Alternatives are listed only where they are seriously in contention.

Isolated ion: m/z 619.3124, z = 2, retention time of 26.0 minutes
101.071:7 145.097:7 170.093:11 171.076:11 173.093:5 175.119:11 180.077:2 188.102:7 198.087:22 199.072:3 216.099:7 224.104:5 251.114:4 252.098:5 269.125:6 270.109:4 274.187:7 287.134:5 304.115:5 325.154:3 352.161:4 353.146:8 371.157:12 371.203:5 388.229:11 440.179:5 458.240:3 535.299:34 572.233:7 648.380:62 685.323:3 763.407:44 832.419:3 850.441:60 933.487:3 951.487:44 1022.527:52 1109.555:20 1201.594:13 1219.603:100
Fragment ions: [(175.119, "y1"), (274.187, "y2"), (388.229, "y3"), (535.299, "y4"), (648.380, "y5"), (763.407, "y6"), (850.441, "y7"), (951.487, "y8"), (1022.527, "y9"), (1109.555, "y10"), (216.099, "b2"), (287.134, "b3"), (371.203, "y3-NH3"), (832.419, "y7-H2O"), (933.487, "y8-H2O"), (198.087, "b2-H2O"), (199.072, "b2-NH3"), (269.125, "b3-H2O"), (270.109, "b3-NH3"), (371.157, "b4-NH3"), (572.233, "b6-H2O"), (685.323, "b7-H2O"), (101.071, "a1"), (188.102, "a2"), (145.097, "internal AT-CO"), (173.093, "internal AT"), (304.115, "internal TSD")]
Leading candidate: QSATSDLFNVR
ID confidence: confident
Intensity explained: 72%
Cleavages seen: 10 of 10
Species: Acanthamoeba castellanii
Measured neutral mass: 1236.610 Da
Order taken from the database: none

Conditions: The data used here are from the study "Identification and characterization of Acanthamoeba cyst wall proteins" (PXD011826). Sampled organism(s): Acanthamoeba castellanii str. Neff. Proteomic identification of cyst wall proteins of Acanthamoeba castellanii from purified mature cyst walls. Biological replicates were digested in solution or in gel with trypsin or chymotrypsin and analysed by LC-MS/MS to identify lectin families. Sample conditions: strain: Neff; material: purified mature cyst walls. Proteins were proteolysed with trypsin.